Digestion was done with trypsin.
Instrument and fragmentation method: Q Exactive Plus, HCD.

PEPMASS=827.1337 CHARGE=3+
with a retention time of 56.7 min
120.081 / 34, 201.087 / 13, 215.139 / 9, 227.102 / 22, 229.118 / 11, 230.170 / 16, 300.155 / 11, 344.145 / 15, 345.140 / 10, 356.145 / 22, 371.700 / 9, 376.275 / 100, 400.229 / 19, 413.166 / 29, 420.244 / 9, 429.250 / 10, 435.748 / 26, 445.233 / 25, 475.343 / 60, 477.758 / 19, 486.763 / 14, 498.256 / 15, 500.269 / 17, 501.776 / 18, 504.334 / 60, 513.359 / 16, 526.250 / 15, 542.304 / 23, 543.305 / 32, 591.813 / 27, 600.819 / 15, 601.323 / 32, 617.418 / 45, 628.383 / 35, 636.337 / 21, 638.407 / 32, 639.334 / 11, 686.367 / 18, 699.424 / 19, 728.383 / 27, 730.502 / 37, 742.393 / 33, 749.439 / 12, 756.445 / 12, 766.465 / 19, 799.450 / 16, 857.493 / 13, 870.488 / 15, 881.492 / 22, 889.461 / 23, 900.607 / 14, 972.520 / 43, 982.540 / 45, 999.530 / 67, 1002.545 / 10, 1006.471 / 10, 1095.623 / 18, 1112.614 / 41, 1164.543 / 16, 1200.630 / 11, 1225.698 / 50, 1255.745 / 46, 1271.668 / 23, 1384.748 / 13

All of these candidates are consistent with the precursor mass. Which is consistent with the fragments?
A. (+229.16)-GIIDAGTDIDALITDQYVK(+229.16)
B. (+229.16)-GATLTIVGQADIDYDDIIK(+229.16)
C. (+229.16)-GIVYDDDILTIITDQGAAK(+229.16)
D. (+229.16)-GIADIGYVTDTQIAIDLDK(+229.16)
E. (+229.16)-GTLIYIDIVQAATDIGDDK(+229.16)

Candidate A. b and y ions matched: 16 for A, 1 for B, 1 for C, 3 for D and 1 for E.

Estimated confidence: probable, 90%
Assigned peaks: [(230.170, "whole tag"), (300.155, "int(IDA)"), (344.145, "int(DID)"), (345.140, "int(TDQ)"), (376.275, "y1"), (475.343, "y2"), (513.359, "b3"), (628.383, "b4"), (638.407, "y3"), (699.424, "b5"), (749.439, "y4-17"), (756.445, "b6"), (766.465, "y4"), (857.493, "b7"), (881.492, "y5"), (972.520, "b8"), (982.540, "y6"), (1095.623, "y7"), (1200.630, "b10"), (1271.668, "b11"), (1384.748, "b12")]
Likely also present: (+229.16)-EPSAQFLQALSAYDWPGNVR, charge 3, m/z 826.76; its peaks: y5 542.304, y6 728.383, b5 742.393, b6 889.461, b7 1002.545, y8 1006.471, y10 1164.543